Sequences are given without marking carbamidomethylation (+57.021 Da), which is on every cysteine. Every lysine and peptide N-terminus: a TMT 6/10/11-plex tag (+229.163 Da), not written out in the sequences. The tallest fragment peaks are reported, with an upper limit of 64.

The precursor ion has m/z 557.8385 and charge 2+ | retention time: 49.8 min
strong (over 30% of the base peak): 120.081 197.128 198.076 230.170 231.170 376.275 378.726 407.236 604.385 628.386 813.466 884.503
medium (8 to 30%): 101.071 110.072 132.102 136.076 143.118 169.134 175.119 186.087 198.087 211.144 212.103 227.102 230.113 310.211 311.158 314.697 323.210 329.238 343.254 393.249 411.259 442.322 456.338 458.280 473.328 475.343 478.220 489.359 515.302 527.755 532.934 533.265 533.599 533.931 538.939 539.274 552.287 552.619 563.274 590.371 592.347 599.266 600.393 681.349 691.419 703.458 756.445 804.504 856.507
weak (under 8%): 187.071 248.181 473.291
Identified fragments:
132.102  y1 +L
231.170  y2 +V
343.254  b1 +L
458.280  b2 +D
515.302  b3 +G
628.386  b4 +L
756.445  b5 +Q
813.466  b6 +G
884.503  b7 +A
600.393  a4
856.507  a7
101.071  imm(Q)
230.170  intact tag
Top candidate: LDGLQGAVL (very high, 99%)
PTMs: only the fixed ones | Elemental formula: C47[13C]4H88N11[15N]O15 | Monoisotopic mass: 1113.6597 Da | Explained intensity: 30% | Cleavages seen: 8 of 8 | Neutral mass: 1113.662 Da

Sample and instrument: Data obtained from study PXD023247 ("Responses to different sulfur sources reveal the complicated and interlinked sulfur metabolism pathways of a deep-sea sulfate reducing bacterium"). Organism(s): Oceanidesulfovibrio marinus. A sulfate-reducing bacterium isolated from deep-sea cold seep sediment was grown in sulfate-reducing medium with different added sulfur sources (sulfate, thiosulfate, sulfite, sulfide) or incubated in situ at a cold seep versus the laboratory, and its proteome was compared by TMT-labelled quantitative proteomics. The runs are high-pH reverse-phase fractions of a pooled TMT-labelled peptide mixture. The sample: run type: fraction series; strain: CS1; material: cells. Proteolysis: trypsin. How were the spectra acquired? On Q Exactive Plus, using HCD.